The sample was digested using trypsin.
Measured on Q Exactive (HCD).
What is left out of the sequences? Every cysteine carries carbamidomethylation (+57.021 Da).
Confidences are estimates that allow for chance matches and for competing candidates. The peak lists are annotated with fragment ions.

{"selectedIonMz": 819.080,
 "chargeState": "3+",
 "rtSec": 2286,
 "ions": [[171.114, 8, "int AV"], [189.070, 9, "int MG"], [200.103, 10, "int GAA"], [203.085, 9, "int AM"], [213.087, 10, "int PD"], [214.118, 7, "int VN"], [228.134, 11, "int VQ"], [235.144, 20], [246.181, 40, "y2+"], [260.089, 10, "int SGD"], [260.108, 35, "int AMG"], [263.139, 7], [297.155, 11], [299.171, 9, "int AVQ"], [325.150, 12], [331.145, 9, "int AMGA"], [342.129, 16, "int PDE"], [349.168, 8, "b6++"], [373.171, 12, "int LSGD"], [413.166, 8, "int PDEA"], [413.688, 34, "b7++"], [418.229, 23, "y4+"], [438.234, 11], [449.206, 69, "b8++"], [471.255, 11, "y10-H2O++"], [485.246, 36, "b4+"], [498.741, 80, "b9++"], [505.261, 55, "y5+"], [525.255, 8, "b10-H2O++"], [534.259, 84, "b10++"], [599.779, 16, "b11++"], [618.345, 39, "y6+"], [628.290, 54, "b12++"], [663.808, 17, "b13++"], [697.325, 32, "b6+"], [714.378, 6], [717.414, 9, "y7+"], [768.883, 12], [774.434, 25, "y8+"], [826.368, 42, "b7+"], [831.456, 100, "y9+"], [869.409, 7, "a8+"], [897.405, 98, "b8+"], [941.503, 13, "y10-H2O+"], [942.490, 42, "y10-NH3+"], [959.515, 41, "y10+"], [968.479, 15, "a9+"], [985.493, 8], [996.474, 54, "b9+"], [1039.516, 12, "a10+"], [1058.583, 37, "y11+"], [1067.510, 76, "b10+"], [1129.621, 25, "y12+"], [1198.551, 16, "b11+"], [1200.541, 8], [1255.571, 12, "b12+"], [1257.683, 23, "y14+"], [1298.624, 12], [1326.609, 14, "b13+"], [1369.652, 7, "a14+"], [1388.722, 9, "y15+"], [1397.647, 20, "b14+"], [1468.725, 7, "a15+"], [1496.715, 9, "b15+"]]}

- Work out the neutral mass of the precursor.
  Taking the proton mass 1.00728 off the m/z and then multiplying by 3 gives 2454.218 Da.

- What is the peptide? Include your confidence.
  RDVNPDEAVAMGAAVQGGVLSGDVK - 99%

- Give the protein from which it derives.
  Chaperone protein DnaK (dnaK, B6EKA1), residues 362 to 386.

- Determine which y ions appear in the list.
  y2, y4, y5, y6, y7, y8, y9, y10, y11, y12, y14 and y15.

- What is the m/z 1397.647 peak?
  m/z 1397.647: b14+, the first 14 residues (RDVNPDEAVAMGAA), charge 1+.